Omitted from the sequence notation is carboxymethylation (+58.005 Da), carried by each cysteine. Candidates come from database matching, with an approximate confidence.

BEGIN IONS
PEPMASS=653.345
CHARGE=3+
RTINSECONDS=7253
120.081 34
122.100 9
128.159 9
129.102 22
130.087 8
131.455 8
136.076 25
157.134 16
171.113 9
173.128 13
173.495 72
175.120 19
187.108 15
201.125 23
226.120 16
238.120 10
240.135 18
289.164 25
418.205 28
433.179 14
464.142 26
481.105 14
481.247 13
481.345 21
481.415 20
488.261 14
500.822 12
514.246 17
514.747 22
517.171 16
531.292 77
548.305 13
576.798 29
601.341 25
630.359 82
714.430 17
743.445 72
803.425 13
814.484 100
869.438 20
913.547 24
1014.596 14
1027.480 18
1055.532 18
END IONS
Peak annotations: 175.12 -> y1 +R, 289.16 -> y2 +N, 418.21 -> y3 +E, 531.29 -> y4 +L, 630.36 -> y5 +V, 743.45 -> y6 +I, 814.48 -> y7 +A, 913.55 -> y8 +V, 1014.60 -> y9 +T, 240.14 -> b3-H2O, 1027.48 -> b10-H2O, 171.11 -> int VA, 173.13 -> int SL-CO, 201.13 -> int SL
Candidate: GSLQEDSQVTVAIVLENR [confident]
Formula: C82H140N24O31
Monoisotopic mass: 1957.0116 Da
Bond coverage: 9 of 17
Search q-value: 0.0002
From protein: AP-3 complex subunit delta-1 (AP3D1, O14617)
Protein's organism: Homo sapiens
Observed mass: 1957.013 Da
Stretches of unproven order: G1-V9

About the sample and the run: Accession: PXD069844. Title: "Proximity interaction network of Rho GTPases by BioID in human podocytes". Biological source: Homo sapiens. Conditions of this sample: material: immortalized podocytes, streptavidin pulldown; treatment: BioID bait Cdc42; genotype: wild type. Digestion was done with trypsin. These spectra were measured on Orbitrap Fusion.